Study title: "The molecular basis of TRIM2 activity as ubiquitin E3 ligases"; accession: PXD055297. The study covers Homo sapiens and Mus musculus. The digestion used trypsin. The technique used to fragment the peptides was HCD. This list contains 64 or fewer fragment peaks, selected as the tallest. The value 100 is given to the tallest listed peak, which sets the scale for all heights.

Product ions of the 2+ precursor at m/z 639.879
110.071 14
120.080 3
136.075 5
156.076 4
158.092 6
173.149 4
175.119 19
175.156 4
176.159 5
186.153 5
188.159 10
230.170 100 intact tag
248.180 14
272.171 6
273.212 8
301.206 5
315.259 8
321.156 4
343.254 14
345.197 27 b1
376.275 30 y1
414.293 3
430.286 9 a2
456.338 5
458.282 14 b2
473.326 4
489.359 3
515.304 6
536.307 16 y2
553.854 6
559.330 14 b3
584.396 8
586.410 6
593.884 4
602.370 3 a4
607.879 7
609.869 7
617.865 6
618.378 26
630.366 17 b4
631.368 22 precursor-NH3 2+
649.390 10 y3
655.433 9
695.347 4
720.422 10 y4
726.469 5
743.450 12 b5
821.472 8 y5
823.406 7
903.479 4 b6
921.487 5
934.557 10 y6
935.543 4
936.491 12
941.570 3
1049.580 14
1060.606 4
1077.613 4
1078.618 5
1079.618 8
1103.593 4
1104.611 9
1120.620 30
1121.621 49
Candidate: (tmt)-DLTALC(cam)K(tmt), confident
Modifications: a TMT 6/10/11-plex tag on the N-terminus, carbamidomethylation on C6 and a TMT 6/10/11-plex tag on K7
Chemical formula: C50[13C]8H101N11[15N]2O16S
Matched intensity: 43%
Backbone bonds with an ion: 6 of 6
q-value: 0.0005
Observed mass: 1277.743 Da
Stretches of unproven order: none
Likely interfering peptide: (tmt)-LLQAATNYR [z=2] - y1 175.119, b2 456.338, b3 584.396, b4 655.433, y6 695.347, b5 726.469, y7 823.406, y8 936.491